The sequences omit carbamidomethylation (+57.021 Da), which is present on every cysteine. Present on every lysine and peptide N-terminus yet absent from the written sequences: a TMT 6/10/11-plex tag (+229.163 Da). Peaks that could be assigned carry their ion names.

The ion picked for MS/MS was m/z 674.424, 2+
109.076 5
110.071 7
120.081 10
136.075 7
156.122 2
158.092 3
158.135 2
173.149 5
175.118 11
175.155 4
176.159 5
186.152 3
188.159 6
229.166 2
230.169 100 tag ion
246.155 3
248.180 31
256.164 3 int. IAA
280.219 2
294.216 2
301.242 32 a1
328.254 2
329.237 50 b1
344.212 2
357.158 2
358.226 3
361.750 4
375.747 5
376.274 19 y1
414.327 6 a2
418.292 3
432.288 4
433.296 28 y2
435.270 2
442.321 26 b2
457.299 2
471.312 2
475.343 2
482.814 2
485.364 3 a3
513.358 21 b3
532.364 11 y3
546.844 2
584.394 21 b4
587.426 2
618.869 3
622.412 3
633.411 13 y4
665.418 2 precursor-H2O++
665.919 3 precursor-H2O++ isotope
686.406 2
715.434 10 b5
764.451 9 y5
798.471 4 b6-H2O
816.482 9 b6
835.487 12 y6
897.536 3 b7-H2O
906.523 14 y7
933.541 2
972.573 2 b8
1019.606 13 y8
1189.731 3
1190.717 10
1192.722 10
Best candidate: VIAAMTVGK
Reliability: 0.99
Formula: C55[13C]8H112N12[15N]2O15S
Calculated mass: 1346.8361 Da
Explained intensity: 69%
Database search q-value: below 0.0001
Organism: Mus musculus
Observed mass: 1346.833 Da

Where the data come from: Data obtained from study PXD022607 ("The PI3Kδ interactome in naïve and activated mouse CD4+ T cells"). The sample was prepared from Mus musculus. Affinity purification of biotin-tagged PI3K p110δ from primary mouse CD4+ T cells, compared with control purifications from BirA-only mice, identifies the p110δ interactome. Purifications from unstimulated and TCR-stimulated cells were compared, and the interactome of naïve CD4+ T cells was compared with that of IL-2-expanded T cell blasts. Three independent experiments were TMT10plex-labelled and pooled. Experimental condition: material: CD4+ T cell blasts; extract: streptavidin affinity purification; mixed: p110δ-AviTag vs control pull-down, unstimulated vs TCR-stimulated. Proteolysis was carried out with trypsin. MS2 spectra: HCD, acquired on Q Exactive Plus.